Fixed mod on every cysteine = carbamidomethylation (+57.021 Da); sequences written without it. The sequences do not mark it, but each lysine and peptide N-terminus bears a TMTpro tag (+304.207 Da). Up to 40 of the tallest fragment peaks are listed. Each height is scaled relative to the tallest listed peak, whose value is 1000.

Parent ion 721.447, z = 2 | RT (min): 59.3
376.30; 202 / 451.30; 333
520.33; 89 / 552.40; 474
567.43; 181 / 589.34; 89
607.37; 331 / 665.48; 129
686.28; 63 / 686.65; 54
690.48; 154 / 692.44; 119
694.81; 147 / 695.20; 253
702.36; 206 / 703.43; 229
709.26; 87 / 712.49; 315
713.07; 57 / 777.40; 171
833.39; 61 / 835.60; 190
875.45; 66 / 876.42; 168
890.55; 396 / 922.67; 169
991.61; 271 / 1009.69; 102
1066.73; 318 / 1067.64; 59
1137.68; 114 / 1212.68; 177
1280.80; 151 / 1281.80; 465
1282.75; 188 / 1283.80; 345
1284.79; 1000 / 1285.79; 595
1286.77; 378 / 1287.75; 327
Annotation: 451.30 is y(1), 552.40 is y(2), 665.48 is y(3), 835.60 is y(5), 922.67 is y(6), 1009.69 is y(7), 1066.73 is y(8), 376.30 is b(1), 520.33 is b(3), 607.37 is b(4), 777.40 is b(6), 890.55 is b(7), 991.61 is b(8), 589.34 is b(4)-H2O, 702.36 is b(5)-H2O, 692.44 is a(5), 712.49 is precursor-H2O++, 1067.64 is y(8) iso1
Plausible peptides:
1) AGSSIGITK 0.99
Molecular formula: C51[13C]14H114N12[15N]4O19
Calculated monoisotopic mass: 1440.8797 Da
Intensity explained: 43%
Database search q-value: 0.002
Protein's organism: Streptomyces formicae
Measured neutral mass: 1440.879 Da
Order not shown by the fragments: I5-G6

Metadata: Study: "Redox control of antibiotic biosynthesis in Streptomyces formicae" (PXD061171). Organism of origin: Streptomyces formicae. The sample: material: whole-cell biomass; medium: SFM agar; time: 5 days growth. Protease used: trypsin. Instrument and fragmentation method: Orbitrap Eclipse, CID. Fragment tolerance: 0.5 m/z.